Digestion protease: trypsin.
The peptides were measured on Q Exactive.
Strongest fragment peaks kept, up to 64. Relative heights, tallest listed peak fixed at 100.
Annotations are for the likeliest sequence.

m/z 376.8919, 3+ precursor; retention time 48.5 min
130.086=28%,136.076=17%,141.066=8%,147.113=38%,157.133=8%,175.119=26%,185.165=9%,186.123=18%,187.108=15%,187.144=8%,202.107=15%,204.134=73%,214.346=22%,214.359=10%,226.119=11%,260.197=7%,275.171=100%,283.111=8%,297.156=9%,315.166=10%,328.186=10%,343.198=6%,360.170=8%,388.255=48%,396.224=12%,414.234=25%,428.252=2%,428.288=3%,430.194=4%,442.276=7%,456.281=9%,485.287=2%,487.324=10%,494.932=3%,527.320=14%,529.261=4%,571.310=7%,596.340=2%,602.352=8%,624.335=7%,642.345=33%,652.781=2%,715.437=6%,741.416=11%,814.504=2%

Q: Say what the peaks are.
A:
147.113,y1+
204.134,y2+
275.171,y3+
388.255,y4+
487.324,y5+
186.123,b2+
430.194,b4+
529.261,b5+
642.345,b6+
741.416,b7+
130.086,y1-NH3+
187.108,y2-NH3+
624.335,b6-H2O+

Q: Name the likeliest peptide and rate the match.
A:
- KGDQ[+0.9840]VIVIAGK | 90%

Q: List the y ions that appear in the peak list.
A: y1, y2, y3, y4 and y5.